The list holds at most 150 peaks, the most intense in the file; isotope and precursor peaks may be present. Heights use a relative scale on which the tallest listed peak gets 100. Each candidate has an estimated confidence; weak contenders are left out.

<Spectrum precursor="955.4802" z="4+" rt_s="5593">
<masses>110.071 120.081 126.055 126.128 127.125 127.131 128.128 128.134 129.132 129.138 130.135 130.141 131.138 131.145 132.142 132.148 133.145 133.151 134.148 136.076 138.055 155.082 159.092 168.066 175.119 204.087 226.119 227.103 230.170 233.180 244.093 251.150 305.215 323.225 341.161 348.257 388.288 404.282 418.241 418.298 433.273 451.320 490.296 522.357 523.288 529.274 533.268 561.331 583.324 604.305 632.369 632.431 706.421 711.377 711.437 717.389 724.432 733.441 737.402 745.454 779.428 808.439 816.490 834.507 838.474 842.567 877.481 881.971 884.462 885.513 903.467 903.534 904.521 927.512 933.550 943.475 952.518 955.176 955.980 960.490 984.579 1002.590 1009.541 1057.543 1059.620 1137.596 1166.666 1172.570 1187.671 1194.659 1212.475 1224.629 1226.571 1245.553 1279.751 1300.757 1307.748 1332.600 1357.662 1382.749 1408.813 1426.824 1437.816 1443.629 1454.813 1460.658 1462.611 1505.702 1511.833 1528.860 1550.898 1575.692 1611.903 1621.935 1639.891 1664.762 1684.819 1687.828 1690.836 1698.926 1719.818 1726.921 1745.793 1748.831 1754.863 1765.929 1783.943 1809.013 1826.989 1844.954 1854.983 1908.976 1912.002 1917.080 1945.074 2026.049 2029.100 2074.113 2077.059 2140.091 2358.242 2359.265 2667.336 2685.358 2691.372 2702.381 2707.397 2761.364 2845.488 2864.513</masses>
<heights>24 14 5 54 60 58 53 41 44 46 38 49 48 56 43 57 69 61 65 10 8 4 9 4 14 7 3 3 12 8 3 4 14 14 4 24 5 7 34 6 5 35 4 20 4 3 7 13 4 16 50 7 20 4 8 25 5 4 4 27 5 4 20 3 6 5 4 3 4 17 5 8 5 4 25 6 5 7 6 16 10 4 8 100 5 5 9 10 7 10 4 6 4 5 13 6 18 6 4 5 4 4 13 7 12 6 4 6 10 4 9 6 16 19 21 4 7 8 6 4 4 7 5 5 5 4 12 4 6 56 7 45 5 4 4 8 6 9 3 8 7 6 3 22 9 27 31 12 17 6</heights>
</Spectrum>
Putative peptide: (tmtpro)-QGAALASVGQLHLAWHEGLDQC(cam)DPGWLADGSVR
Match confidence: 0.99
Lower-ranked matches: nothing close
Modified residues: a TMTpro tag on the N-terminus and carbamidomethylation on C22; Formula: C161[13C]7H257N47[15N]2O51S; Calculated monoisotopic mass: 3817.8919 Da; Precursor error: -0.1 ppm; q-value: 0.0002; Neutral mass: 3817.892 Da
Assigned peaks:
y1	175.119
y4	418.241
y5	533.268
y6	604.305
y7	717.389
y8	903.467
y9	960.490
y10	1057.543
y10(2+)	529.274
y11	1172.570
y12	1332.600
y13	1460.658
y14	1575.692
y16	1745.793
b1	433.273
b2	490.296
b3	561.331
b4	632.369
b5	745.454
b6	816.490
b8	1002.590
b9	1059.620
b10	1187.671
b11	1300.757
b12	1437.816
b13	1550.898
b14	1621.935
b16	1945.074
b17	2074.113
y13-NH3	1443.629
y32-H2O(2+)	1684.819
b7-H2O	885.513
b8-H2O	984.579
a16	1917.080
internal PG	155.082
internal DQ	244.093
internal LH	251.150
internal PGW	341.161
imm. H	110.071
imm. W	159.092
whole tag	305.215
reporter	126.128
reporter	127.125
reporter	127.131
reporter	128.128
reporter	128.134
reporter	129.132
reporter	129.138
reporter	130.135
reporter	130.141
reporter	131.138
reporter	131.145
reporter	132.142
reporter	132.148
reporter	133.145
reporter	133.151
reporter	134.148

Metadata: The origin of the sample is Rattus norvegicus. Sample conditions: material: hippocampus; time: young adult (8 weeks old at start); tmt mix: ethanol gavage and water gavage rats; fraction: 1. Proteins were proteolysed with trypsin. Run on Q Exactive HF.